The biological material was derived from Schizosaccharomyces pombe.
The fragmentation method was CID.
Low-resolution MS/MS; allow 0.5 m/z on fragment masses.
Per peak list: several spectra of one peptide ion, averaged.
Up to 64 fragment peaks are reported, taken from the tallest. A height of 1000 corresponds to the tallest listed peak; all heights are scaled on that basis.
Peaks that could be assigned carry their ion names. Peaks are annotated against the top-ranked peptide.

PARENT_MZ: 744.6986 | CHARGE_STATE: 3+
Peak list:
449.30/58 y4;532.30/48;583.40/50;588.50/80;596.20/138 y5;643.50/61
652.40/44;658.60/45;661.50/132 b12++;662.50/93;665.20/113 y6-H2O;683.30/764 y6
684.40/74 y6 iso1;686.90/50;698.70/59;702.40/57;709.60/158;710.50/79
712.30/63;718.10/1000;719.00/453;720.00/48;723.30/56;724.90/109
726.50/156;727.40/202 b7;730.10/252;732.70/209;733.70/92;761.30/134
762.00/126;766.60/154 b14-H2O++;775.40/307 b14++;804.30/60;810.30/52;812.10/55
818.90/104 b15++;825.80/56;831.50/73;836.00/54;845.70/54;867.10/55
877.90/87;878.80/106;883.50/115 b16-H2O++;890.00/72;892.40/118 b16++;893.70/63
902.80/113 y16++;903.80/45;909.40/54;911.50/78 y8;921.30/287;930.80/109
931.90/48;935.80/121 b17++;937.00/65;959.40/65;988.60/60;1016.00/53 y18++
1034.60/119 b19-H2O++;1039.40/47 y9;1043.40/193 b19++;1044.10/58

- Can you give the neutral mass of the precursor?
  Mass (neutral) 2231.074 Da, computed as (m/z − 1.00728) × 3.

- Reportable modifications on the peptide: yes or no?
  Yes, the peptide has oxidation on M16.

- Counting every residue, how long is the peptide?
  Residue count: 20.

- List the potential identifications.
  NSLLDALEHSLQDISM(ox)SSQK (0.99)

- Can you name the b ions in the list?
  b7, b12, b14, b15, b16, b17 and b19.

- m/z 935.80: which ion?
  What appears at m/z 935.80 is b17++, namely the first 17 residues (NSLLDALEHSLQDISMS), charge 2+.